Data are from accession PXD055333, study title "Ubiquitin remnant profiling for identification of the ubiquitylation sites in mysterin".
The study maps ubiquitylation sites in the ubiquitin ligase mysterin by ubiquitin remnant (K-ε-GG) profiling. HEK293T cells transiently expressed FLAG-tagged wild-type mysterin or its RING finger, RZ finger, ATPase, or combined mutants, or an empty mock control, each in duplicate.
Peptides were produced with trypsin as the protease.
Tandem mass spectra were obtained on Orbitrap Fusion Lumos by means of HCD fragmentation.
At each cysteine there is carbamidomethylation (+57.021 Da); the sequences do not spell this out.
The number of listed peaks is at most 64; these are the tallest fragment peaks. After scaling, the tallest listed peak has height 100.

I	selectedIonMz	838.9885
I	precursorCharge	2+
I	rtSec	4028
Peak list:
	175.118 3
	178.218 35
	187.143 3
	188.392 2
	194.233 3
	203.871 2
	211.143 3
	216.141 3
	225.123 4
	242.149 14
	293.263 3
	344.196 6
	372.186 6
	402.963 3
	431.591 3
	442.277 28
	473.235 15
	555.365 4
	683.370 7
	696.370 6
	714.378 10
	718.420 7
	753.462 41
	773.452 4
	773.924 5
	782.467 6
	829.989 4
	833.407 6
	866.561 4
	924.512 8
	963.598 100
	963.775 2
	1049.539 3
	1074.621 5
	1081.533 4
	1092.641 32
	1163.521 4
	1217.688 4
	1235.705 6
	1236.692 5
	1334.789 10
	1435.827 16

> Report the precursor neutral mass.
Evaluating 2 × (m/z − 1.00728) gives 1675.962 Da.

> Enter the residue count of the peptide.
Peptide length = 14 residues.

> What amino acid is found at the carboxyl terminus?
It is arginine (R).

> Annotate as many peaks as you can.
y1 +R (175.118); y4 +PLG (442.277); y5 +L (555.365); y7 +PT (753.462); y8 +L (866.561); y9 +P (963.598); y10 +E (1092.641); y11 +K[GG] (1334.789); y12 +T (1435.827); y12(2+) (718.420); b2 +IQ (242.149); b5 +TK[GG]E (714.378); b7 +PL (924.512); b10 +PTL (1235.705); y10-H2O (1074.621); y13-H2O(2+) (773.452); y13-NH3(2+) (773.924); b2-NH3 (225.123); b5-H2O (696.370); b10-H2O (1217.688); prec-H2O(2+) (829.989); internal PL (211.143); internal K[GG]E (372.186); internal TK[GG]E (473.235)

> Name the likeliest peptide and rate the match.
IQTK[GG]EPLPTLPLGR - confident, 99%